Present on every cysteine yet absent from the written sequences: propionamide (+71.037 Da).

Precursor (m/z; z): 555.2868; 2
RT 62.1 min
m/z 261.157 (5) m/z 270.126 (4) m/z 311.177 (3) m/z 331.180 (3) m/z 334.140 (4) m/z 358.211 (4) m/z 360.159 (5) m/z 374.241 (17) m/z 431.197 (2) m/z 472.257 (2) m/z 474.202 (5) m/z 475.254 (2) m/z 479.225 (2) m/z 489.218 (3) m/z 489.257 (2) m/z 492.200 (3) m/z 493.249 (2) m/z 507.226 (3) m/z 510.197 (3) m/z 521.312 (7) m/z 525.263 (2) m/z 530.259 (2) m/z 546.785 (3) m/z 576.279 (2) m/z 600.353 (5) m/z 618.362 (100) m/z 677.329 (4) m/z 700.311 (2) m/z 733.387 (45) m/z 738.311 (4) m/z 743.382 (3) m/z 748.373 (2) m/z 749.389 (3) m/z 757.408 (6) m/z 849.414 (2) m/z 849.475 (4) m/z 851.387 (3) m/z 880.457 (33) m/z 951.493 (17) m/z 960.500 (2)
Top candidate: GTAFDPFLGGK [very strong, 99%]
Mods: none | Molecular formula: C52H76N12O15 | Monoisotopic mass: 1108.5553 Da | Precursor error: +3.4 ppm | Organism: Homo sapiens | Neutral mass: 1108.559 Da | Specificity: one end was not made by the enzyme
Peaks accounted for: y3 = 261.157 | y4 = 374.241 | y5 = 521.312 | y6 = 618.362 | y7 = 733.387 | y8 = 880.457 | y9 = 951.493 | b8 = 849.414 | b5-H2O = 474.202 | internal-AFD = 334.140 | internal-PFL = 358.211 | internal-PFLGG = 472.257 | internal-FDPF = 507.226

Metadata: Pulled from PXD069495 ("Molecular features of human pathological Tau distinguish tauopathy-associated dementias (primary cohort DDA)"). Species of origin: Homo sapiens. Enzyme used for proteolysis: trypsin. The mass spectrometer was timsTOF Pro.